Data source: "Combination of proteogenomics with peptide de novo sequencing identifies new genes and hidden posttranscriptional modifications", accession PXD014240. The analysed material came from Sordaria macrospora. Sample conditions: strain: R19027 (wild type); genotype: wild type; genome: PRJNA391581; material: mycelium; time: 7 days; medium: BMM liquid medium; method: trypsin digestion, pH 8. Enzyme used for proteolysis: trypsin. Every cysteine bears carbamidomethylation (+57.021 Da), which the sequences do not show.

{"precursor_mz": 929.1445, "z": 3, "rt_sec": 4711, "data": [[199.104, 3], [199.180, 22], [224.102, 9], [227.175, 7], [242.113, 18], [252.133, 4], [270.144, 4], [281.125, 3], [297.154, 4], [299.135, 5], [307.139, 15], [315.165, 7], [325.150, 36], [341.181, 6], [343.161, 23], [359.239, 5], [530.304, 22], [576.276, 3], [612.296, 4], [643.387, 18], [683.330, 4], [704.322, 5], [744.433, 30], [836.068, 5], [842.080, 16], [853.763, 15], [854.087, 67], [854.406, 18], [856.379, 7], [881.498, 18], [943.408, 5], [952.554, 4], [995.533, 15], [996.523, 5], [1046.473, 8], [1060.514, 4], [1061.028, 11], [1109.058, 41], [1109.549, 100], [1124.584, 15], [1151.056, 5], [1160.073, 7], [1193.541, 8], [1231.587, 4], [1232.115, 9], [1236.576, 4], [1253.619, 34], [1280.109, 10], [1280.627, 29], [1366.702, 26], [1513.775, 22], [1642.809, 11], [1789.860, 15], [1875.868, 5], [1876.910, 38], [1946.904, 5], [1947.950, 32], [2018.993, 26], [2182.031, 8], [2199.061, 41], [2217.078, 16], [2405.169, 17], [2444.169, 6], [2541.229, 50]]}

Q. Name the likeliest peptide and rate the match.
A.
1. LLPGSTPTAASFEFLEENHTLGNALR (confidence 99%)

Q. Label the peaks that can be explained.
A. 2541.229 is y24-H2O | 2199.061 is y20-H2O | 1109.058 is y20++ | 1876.910 is y16 | 1253.619 is y11 | 1947.950 is y17 | 744.433 is y7 | 1366.702 is y12 | 2018.993 is y18 | 343.161 is internal-PGST | 530.304 is y5 | 199.180 is a2 | 1513.775 is y13 | 881.498 is y8 | 643.387 is y6 | 242.113 is internal-PGS | 2405.169 is y22 | 2217.078 is y20 | 995.533 is y9 | 1789.860 is y15 | 1124.584 is y10 | 1642.809 is y14 | 1280.109 is y24++ | 224.102 is internal-PGS-H2O | 227.175 is b2 | 341.181 is internal-PTAA | 2444.169 is y23-H2O | 996.523 is b11 | 1151.056 is y21-NH3++ | 359.239 is y3 | 270.144 is internal-PTA | 1060.514 is y19++ | 1231.587 is y23++ | 1236.576 is y11-NH3 | 252.133 is internal-PTA-H2O

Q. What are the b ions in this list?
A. b2 and b11.

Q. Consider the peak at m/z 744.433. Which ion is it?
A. m/z 744.433 represents y7, namely the last 7 residues (TLGNALR), charge 1+.